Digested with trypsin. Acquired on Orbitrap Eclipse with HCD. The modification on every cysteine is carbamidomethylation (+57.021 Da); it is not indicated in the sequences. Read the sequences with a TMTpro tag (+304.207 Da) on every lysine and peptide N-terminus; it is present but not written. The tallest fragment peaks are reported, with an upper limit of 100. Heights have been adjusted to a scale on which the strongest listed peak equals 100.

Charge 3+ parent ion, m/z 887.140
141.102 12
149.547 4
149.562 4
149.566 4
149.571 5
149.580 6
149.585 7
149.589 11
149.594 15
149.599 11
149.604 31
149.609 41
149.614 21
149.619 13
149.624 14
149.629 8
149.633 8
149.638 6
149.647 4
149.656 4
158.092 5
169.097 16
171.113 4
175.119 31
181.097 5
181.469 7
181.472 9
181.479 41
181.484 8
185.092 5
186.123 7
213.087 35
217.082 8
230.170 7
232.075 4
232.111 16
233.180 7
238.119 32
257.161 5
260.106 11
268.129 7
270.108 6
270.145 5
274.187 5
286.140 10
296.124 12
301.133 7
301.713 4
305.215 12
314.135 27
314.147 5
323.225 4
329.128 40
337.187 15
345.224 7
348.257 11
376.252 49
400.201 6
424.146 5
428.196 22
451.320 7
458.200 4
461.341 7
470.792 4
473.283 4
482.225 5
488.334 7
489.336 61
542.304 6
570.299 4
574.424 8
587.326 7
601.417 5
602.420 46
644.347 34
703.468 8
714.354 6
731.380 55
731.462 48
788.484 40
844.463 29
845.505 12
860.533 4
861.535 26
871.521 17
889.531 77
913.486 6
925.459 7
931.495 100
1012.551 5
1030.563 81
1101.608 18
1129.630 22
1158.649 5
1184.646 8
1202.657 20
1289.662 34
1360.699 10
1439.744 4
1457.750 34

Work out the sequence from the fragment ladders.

The neutral mass is 2658.398 Da for the 3+ precursor at m/z 887.140.

Series: y; read from: C-terminus; start: water plus a proton (19.018):
y1 175.119: +156.101 = R
y2 274.187: +99.068 = V
y3 345.224: +71.037 = A
y4 473.283: +128.059 = Q
y5 587.326: +114.043 = N
y6 644.347: +57.021 = G
y7 731.380: +87.033 = S
y8 844.463: +113.083 = L/I
y9 931.495: +87.032 = S
y10 1030.563: +99.068 = V
y11 1129.630: +99.067 = V
y12 1289.662: +160.032 = C(+57.02)
y13 1360.699: +71.037 = A
y14 1457.750: +97.051 = P
End of the y ladder to MH+: 1201.66 = a gap (residues unknown)

b ions: N-terminus first, starting mass one proton (1.007):
b1 376.252: +375.245 = A with the terminal +304.21
b2 489.336: +113.084 = L/I
b3 602.420: +113.084 = L/I
b4 731.462: +129.042 = E
b5 788.484: +57.022 = G
b6 889.531: +101.047 = T
b8 1101.608: +212.077 = a mass that would fit D + P
b9 1202.657: +101.049 = T

That gives ALLEGT<gap 212.077>TPACVVSLSGNQAVR; these steps do not settle the rest. L stands for leucine or isoleucine, which have the same mass.

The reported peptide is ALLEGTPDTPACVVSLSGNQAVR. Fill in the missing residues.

212.077: PD, 212.080 by calculation
Its calculated mass is 2658.397 Da, and the precursor gives 2658.398.

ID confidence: high
Peak assignments:
y9 931.495
y10 1030.563
b6 889.531
b2 489.336
y7 731.380
b1 376.252
b4 731.462
b3 602.420
b5 788.484
int PAC 329.128
int PD 213.087
y14 1457.750
y6 644.347
y12 1289.662
y1 175.119
y8 844.463
int TPD 314.135
a6 861.535
y11 1129.630
int PACV 428.196
b9 1202.657
b8 1101.608
b6-H2O 871.521
int CV-CO 232.111
int PA 169.097
int PA-CO 141.102
int TPD-H2O 296.124
cleaved tag 305.215
a1 348.257
int CV 260.106
y13 1360.699
b9-H2O 1184.646
a3 574.424
a4 703.468
int DT 217.082
y3 345.224
a2 461.341
y5 587.326
y7-NH3 714.354
y9-H2O 913.486
y10-H2O 1012.551
int TPA 270.145
int PD-CO 185.092
int PDTPA 482.225
y1-NH3 158.092
y2 274.187
int NQA 314.147
y2-NH3 257.161
y14-H2O 1439.744
int AV 171.113
y4 473.283
y5-NH3 570.299
int AC 232.075